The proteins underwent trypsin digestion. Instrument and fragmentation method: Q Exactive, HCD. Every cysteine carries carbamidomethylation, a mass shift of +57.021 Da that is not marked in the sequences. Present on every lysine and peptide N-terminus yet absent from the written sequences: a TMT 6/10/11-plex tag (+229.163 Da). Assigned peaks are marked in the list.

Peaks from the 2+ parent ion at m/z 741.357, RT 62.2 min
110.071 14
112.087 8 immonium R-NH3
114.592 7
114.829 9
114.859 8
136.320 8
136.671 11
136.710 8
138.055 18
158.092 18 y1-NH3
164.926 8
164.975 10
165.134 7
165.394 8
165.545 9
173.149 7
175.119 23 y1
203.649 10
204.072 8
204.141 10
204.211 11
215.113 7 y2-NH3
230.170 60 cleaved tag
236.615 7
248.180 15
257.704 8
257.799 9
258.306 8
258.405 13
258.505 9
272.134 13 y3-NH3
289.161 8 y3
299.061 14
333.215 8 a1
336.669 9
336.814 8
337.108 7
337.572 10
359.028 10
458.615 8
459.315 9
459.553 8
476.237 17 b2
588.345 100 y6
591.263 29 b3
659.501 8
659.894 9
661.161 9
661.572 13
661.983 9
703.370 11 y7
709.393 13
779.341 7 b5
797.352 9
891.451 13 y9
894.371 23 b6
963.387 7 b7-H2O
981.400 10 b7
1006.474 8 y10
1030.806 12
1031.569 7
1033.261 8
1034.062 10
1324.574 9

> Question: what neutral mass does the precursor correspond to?
Taking the proton mass 1.00728 off the m/z and then multiplying by 2 gives 1480.699 Da.

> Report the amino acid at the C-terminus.
R (arginine).

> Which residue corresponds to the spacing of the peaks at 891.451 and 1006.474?
Gap 115.023: aspartate (D), residue mass 115.027.

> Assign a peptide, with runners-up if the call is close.
MDDSTN[+0.9840]SLVGGR
Match probability: 0.99